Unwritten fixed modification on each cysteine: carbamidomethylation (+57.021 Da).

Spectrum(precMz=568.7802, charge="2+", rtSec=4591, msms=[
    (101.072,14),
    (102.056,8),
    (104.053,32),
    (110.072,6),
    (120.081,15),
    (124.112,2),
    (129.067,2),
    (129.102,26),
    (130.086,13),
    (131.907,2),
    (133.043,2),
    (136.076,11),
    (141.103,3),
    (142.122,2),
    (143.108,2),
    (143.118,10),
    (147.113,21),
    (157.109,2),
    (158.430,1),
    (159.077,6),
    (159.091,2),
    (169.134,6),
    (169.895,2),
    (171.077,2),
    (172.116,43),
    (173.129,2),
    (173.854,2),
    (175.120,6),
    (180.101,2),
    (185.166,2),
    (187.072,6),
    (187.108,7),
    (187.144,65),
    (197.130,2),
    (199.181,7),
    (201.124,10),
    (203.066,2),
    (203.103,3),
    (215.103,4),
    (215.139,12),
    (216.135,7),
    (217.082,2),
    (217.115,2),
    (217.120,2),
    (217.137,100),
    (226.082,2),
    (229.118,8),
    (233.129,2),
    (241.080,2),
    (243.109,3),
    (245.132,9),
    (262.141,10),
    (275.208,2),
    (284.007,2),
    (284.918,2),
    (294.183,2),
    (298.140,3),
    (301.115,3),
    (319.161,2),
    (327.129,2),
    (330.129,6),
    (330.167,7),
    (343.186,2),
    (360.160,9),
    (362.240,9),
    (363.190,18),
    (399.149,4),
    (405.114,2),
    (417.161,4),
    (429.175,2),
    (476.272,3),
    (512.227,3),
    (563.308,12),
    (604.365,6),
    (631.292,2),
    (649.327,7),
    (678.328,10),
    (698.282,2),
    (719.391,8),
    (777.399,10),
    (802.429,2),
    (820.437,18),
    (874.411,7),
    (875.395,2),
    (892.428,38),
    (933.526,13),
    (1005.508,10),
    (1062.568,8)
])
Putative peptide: MIDVDSLTDK (99%)
Molecular formula: C47H81N11O19S | Mass error: +2.4 ppm | Explained intensity: 61% | Backbone bonds with an ion: 9 of 9 | Organism: Homo sapiens | Residues the ladder does not order: none
Matched peaks: 104.053 -> imm M; 129.102 -> y1-18; 130.086 -> y1-17; 147.113 -> y1; 173.129 -> int. SL-28; 187.108 -> int. DV-28; 187.144 -> int. LT-28; 197.130 -> int. LT-18; 201.124 -> int. SL; 203.066 -> int. DS; 215.103 -> int. DV; 215.139 -> int. LT; 217.082 -> int. TD; 217.137 -> a2; 229.118 -> int. ID; 245.132 -> b2; 262.141 -> y2; 330.129 -> int. DVD; 330.167 -> int. LTD; 360.160 -> b3; 363.190 -> y3; 417.161 -> int. DVDS; 476.272 -> y4; 563.308 -> y5; 678.328 -> y6; 777.399 -> y7; 874.411 -> y8-18; 875.395 -> y8-17; 892.428 -> y8; 1005.508 -> y9

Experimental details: The study covers Homo sapiens and Mus musculus. Experimental condition: material: exosomes from cell culture supernatant; extract: sequential ultracentrifugation, tryptic digest. The protease used was trypsin. Note that fragmentation was by HCD.